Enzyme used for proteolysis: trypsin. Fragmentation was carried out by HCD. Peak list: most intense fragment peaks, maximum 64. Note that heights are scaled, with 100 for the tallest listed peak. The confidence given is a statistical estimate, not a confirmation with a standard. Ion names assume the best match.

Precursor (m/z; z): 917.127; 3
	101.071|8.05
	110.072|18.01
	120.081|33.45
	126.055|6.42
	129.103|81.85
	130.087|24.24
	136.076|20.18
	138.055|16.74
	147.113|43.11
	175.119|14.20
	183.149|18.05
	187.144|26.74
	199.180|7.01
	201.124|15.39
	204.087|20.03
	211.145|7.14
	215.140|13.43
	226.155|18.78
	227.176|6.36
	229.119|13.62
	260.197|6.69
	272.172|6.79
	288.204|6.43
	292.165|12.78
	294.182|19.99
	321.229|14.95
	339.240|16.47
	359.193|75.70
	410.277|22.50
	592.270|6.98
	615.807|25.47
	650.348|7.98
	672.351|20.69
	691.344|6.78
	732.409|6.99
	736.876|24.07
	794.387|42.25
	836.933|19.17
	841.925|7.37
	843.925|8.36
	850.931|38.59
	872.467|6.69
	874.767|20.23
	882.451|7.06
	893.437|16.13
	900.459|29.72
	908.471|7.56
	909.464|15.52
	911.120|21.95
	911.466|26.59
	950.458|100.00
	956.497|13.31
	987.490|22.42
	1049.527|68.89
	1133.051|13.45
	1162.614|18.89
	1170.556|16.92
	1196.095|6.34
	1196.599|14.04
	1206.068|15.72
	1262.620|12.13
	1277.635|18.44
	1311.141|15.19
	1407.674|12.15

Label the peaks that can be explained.
147.113: y1, 359.193: y3, 650.348: y5, 893.437: y8, 950.458: y9, 1049.527: y10, 1162.614: y11, 1277.635: y12, 1170.556: y23 2+, 1206.068: y24 2+, 1262.620: y25 2+, 1311.141: y26 2+, 226.155: b2, 339.240: b3, 410.277: b4, 872.467: b10, 987.490: b11, 615.807: b13 2+, 672.351: b14 2+, 736.876: b15 2+, 794.387: b16 2+, 850.931: b17 2+, 900.459: b18 2+, 1196.095: b24 2+, 129.103: y1-H2O, 130.087: y1-NH3, 321.229: b3-H2O, 841.925: b17-H2O 2+, 911.120: precursor-H2O 3+, 183.149: int PI-CO, 201.124: int DL-CO, 211.145: int PI, 229.119: int DL, 292.165: int YK, 120.081: immonium F, 136.076: immonium Y, 1196.599: b24 2+ isotope

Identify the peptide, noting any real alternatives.
KPIAGGGGFSDKDLEDIVGGGEYKPDK
Reliability: almost certain

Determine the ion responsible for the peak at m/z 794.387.
Ion: b16 2+. m/z: 794.387. Corresponds to the first 16 residues (KPIAGGGGFSDKDLED), charge 2+.